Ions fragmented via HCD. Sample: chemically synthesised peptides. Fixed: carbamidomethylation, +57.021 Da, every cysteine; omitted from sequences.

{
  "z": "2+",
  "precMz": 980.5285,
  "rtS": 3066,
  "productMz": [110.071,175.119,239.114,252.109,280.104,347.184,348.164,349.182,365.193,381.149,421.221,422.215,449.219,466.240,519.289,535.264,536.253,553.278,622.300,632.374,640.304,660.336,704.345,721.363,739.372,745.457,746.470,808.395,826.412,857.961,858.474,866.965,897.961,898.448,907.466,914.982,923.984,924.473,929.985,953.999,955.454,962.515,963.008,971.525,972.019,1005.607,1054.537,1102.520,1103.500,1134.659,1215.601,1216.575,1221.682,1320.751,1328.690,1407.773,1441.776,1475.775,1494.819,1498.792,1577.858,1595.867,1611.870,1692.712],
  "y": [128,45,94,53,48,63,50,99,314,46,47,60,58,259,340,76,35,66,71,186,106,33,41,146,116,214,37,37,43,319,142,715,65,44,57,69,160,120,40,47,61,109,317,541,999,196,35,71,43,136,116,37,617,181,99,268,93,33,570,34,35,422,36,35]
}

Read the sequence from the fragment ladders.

In neutral form, the 2+ precursor at m/z 980.5285 has a mass of 1959.042 Da.

Series: y; read from: C-terminus; start: water plus a proton (19.018):
y1 175.119: +156.101 = R
y3 349.182: +174.063 = possibly S + S
y5 519.289: +170.107 = a gap consistent with A + V, or G + L/I
y6 632.374: +113.085 = L/I
y7 745.457: +113.083 = L/I
y9 1005.607: +260.150 = a gap consistent with F + L/I
y10 1134.659: +129.052 = E
y11 1221.682: +87.023 = S
y12 1320.751: +99.069 = V
y13 1407.773: +87.022 = S
y14 1494.819: +87.046 = S
y15 1595.867: +101.048 = T
Difference between MH+ and the last y ion: 364.18 = residues not identified by this step

b series read N-terminus first; origin at a proton (1.007):
b 365.193: +364.186 = residues not identified by this step
b 466.240: +101.047 = T
b 553.278: +87.038 = S
b 640.304: +87.026 = S
b 739.372: +99.068 = V
b 826.412: +87.040 = S
b 955.454: +129.042 = E
b 1102.520: +147.066 = F
b 1215.601: +113.081 = L/I
b 1328.690: +113.089 = L/I
b 1441.776: +113.086 = L/I
b 1498.792: +57.016 = G
b 1611.870: +113.078 = L/I
From the final b ion to the full peptide (MH+, water subtracted): 330.17 = residues not identified by this step

Putting the steps together: [364.186 Da]TSSVSEFLLLGL[174.063 Da]R. This is not a full sequence. I and L are not distinguished.

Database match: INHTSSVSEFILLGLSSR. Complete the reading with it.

The gap of 364.186 is INH, calculated 364.186.
The gap of 174.063 is SS, calculated 174.064.
Total: 1959.043 Da calculated, 1959.042 Da from the precursor.

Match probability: 0.99
Peak labels:
110.071 imm H
175.119 y1
239.114 int(HT)
252.109 int(NH)
347.184 b3-H2O
348.164 b3-NH3
349.182 y3
365.193 b3
449.219 b4-NH3
466.240 b4
519.289 y5
535.264 b5-H2O
536.253 b5-NH3
553.278 b5
622.300 b6-H2O
632.374 y6
640.304 b6
721.363 b7-H2O
739.372 b7
745.457 y7
808.395 b8-H2O
826.412 b8
857.961 y16-H2O 2+
866.965 y16 2+
914.982 y17-H2O 2+
923.984 y17 2+
955.454 b9
971.525 precursor-H2O 2+
972.019 precursor-NH3 2+
1005.607 y9
1102.520 b10
1134.659 y10
1215.601 b11
1221.682 y11
1320.751 y12
1328.690 b12
1407.773 y13
1441.776 b13
1494.819 y14
1498.792 b14
1577.858 y15-H2O
1595.867 y15
1611.870 b15